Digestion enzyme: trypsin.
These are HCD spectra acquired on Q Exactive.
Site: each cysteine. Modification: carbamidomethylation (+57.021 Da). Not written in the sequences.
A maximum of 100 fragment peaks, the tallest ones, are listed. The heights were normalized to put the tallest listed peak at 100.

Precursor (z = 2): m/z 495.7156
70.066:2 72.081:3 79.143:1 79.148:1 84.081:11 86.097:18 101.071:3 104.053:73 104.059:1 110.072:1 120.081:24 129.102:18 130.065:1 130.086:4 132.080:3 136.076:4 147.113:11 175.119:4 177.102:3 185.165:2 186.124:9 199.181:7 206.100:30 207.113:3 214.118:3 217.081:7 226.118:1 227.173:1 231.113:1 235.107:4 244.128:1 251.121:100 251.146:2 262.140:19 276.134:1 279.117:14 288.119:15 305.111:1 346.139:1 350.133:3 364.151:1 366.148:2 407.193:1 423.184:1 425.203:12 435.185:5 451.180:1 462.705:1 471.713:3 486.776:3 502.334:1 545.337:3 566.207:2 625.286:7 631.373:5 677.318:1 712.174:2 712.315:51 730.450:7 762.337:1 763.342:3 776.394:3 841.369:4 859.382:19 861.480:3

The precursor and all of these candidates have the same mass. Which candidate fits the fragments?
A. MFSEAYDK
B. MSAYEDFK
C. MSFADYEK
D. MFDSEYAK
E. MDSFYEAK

A, that is, MFSEAYDK.

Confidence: confident
Interpreted peaks: y_1 at 147.113 | y_2 at 262.140 | y_3 at 425.203 | y_5 at 625.286 | y_6 at 712.315 | y_7 at 859.382 | b_2 at 279.117 | b_3 at 366.148 | y_1-H2O at 129.102 | y_1-NH3 at 130.086 | y_2-H2O at 244.128 | y_3-H2O at 407.193 | y_7-H2O at 841.369 | a_2 at 251.121 | int FS-CO at 207.113 | int SE at 217.081 | int FS at 235.107 | int SEA at 288.119 | int FSE-H2O at 346.139 | int AYD at 350.133 | int FSE at 364.151 | int FSEA at 435.185 | int SEAY at 451.180 | imm K-NH3 at 84.081 | imm M at 104.053 | imm F at 120.081 | imm Y at 136.076